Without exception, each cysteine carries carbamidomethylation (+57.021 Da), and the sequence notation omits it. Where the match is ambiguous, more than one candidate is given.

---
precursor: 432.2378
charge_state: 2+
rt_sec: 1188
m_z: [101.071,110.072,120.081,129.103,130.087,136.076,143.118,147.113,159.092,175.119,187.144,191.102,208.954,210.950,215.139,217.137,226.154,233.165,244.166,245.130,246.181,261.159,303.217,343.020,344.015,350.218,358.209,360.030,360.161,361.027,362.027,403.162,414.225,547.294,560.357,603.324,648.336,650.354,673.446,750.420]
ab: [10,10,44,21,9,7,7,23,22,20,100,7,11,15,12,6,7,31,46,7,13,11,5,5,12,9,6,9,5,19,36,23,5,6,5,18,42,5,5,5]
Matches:
* FIMIDPK: 95%
Theoretical neutral mass: 862.4623 Da | Precursor error: -1.4 ppm | Intensity explained: 33% | Cleavages seen: 3 of 6 | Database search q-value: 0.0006 | Protein: DNA translocase FtsK (ftsK, Q84I33) | Residues: 646-652 | Protein's organism: Vibrio cholerae | Measured neutral mass: 862.461 Da | Order not fixed by the main ion series: F1-I2, M3-D5
Interpreted peaks:
120.081 immonium F
129.103 y1-H2O
130.087 y1-NH3
147.113 y1
226.154 y2-H2O
233.165 a2
244.166 y2
261.159 b2
360.161 int. MID
603.324 y5

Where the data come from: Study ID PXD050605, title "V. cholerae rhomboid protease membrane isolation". This sample is of Vibrio cholerae O1 biovar El Tor str. N16961 origin. The sample: strain: N16961; material: membrane fraction; fraction: gel band 10. Peptides were produced with trypsin as the protease. These spectra were measured on Orbitrap Fusion Lumos.